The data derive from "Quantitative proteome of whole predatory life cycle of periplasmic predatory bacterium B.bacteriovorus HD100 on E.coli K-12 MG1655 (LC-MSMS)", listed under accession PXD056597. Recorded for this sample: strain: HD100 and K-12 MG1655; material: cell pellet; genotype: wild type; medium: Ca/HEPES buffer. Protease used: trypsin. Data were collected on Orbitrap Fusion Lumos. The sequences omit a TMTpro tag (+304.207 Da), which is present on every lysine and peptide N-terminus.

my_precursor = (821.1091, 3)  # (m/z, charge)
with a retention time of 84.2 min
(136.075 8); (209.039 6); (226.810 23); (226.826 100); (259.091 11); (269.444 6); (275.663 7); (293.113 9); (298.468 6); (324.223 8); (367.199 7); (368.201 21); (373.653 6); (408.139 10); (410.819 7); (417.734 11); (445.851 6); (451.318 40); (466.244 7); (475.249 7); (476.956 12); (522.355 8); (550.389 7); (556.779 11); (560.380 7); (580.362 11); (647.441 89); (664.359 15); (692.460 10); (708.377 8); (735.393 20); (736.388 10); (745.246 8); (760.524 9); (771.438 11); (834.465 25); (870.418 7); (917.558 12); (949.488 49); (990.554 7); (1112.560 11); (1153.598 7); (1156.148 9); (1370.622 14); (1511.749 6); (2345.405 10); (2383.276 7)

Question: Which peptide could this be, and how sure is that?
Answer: SGTNAVDYEELMSLPVK
Confidence: near certain
Competing matches: none found

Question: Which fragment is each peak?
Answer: 451.318 -> y1; 550.389 -> y2; 647.441 -> y3; 324.223 -> y3²⁺; 760.524 -> y4; 664.359 -> b4; 735.393 -> b5; 834.465 -> b6; 949.488 -> b7; 1112.560 -> b8; 1370.622 -> b10; 259.091 -> EE internal; 293.113 -> YE internal; 408.139 -> DYE internal; 136.075 -> imm. Y